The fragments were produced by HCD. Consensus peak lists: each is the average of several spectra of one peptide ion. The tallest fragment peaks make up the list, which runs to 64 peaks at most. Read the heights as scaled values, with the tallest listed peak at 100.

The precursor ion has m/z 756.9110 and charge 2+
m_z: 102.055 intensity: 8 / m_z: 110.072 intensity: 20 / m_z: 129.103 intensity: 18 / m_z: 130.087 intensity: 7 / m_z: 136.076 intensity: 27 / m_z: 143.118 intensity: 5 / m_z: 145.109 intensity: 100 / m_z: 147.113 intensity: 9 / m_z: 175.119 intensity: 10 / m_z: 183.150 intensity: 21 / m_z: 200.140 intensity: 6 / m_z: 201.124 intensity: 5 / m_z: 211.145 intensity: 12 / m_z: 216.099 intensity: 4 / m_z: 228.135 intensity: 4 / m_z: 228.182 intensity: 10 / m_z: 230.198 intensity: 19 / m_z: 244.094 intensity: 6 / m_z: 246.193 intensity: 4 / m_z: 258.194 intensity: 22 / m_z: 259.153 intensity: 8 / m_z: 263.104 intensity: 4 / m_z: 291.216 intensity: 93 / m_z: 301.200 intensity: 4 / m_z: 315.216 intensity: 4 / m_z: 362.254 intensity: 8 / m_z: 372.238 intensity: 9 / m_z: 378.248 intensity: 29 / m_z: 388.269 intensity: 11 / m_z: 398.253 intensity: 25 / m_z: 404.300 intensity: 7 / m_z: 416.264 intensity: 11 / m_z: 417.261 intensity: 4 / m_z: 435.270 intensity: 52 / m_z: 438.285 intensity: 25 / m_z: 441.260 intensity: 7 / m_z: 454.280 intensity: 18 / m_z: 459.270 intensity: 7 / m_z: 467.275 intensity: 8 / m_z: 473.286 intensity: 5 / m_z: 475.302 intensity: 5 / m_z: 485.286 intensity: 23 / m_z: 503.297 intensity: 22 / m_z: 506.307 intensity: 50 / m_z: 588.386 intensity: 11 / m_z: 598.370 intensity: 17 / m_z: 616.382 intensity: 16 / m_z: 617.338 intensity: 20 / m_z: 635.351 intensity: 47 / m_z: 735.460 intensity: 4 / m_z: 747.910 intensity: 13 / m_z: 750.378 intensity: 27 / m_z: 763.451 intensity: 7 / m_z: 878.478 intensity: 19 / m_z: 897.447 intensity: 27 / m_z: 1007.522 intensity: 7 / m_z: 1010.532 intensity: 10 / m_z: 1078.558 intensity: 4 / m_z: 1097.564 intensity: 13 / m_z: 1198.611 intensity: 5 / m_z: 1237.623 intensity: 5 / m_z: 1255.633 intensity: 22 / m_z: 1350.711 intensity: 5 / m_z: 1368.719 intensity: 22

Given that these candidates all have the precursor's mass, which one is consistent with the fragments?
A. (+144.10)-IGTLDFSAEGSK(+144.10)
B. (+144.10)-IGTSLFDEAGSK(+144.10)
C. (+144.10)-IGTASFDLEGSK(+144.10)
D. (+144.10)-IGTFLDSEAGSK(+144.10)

B ((+144.10)-IGTSLFDEAGSK(+144.10)). Ion types: b and y; matched: 12 for A, 20 for B, 10 for C and 14 for D.

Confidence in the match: 99%
Labelled peaks:
immonium E: 102.055
whole tag: 145.109
int. SL: 201.124
int. AGS: 216.099
a1+: 230.198
b1+: 258.194
int. FD: 263.104
y1+: 291.216
b2+: 315.216
y2+: 378.248
a3+: 388.269
b3-H2O+: 398.253
b3+: 416.264
y3-H2O+: 417.261
y3+: 435.270
a4+: 475.302
b4-H2O+: 485.286
b4+: 503.297
y4+: 506.307
a5+: 588.386
b5-H2O+: 598.370
b5+: 616.382
y5-H2O+: 617.338
y5+: 635.351
a6+: 735.460
prec-H2O++: 747.910
y6+: 750.378
b6+: 763.451
b7+: 878.478
y7+: 897.447
b8+: 1007.522
y8+: 1010.532
b9+: 1078.558
y9+: 1097.564
y10+: 1198.611
y11-H2O+: 1237.623
y11+: 1255.633